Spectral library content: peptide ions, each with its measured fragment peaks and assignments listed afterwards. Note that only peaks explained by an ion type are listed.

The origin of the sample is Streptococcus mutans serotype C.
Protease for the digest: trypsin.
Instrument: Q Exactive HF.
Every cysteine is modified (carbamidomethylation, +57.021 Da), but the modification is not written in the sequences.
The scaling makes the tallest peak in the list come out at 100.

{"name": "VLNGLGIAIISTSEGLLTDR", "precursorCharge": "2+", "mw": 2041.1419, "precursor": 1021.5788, "mz": [1658.929,1545.846,1488.823,1375.741,1304.702,1191.617,1078.536,991.505,890.455,834.504,803.425,738.446,721.428,720.437,674.384,650.386,554.326,537.299,504.277,497.302,469.313,398.240,391.193,384.222,355.233,342.177,327.202,290.145,285.155,242.150,228.135,213.160,185.165,175.119,172.071], "i": [3,68,14,100,49,80,65,18,12,2,3,3,11,5,19,9,2,11,10,2,8,3,7,16,2,9,5,2,21,3,6,10,9,25,6], "ion": ["y16","y15","y14","y13","y12","y11","y10","y9","y8","b9-17","y7","b8","b8-17","b8-18","y6","b7-17","b6","b6-17","y4","b5","a5","int(LNGL)","y3","b4","int(LGIA)","int(NGLG)","b3","y2","int(LNG)","int(GIA)","int(LN)","b2","a2","y1","int(NG)"]}
P(correct): 99%

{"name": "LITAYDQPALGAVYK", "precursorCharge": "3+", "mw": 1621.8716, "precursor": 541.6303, "mz": [1061.559,929.511,818.473,721.423,677.349,650.384,537.302,509.305,480.280,451.180,449.239,410.238,407.154,399.260,381.248,341.218,336.155,328.222,310.212,310.175,292.165,282.180,279.096,244.092,242.149,235.108,228.133,227.175,207.112,199.180,173.091,169.096,147.112,145.097,141.101,136.075,130.086,129.102], "i": [7,11,62,24,7,50,44,15,8,13,8,30,6,8,17,7,9,11,9,37,7,11,15,7,13,7,16,27,10,80,23,14,18,19,12,100,10,28], "ion": ["y10","y9-17","y8","y7","b6","y6","y5","int(PALGAV)","y4","int(TAYD)","int(ITAY)","int(QPAL)","int(YDQ)","b4","b4-18","int(LGAV)","int(TAY)","b3","b3-18","y2","y2-18","int(PAL)","int(YD)","int(DQ)","int(ALG)","int(AY)","int(GAV)","b2","int(AY-28)","a2","int(TA)","int(PA)","y1","int(TA-28)","int(PA-28)","Y immonium","y1-17","y1-18"]}
P(correct): 99%